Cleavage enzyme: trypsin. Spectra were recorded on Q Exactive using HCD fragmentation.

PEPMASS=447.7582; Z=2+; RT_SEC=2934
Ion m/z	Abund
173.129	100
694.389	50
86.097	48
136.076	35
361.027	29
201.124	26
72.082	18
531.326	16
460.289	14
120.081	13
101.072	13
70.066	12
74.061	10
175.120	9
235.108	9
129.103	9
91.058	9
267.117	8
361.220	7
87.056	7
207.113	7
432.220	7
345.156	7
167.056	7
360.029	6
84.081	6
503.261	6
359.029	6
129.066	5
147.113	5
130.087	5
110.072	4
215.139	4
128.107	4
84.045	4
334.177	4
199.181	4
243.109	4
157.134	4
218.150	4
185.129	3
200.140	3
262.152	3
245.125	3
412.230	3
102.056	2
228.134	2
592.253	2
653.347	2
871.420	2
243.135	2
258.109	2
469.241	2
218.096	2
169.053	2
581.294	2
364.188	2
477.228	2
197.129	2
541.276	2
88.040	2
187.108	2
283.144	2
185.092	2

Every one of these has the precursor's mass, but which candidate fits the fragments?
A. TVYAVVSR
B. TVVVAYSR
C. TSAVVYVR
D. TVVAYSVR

The peptide is TVYAVVSR (A). The number of matched b and y ions is 8 for A, 4 for B, 1 for C and 4 for D.

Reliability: 99%
Annotated peaks: y1 (175.12), y2 (262.15), y3 (361.22), y4 (460.29), y5 (531.33), y6 (694.39), b2 (201.12), b3 (364.19), y2-NH3 (245.13), a1 (74.06), a2 (173.13), internal VS (187.11), internal YA-CO (207.11), internal YA (235.11), internal VYA (334.18), imm V (72.08), imm Y (136.08)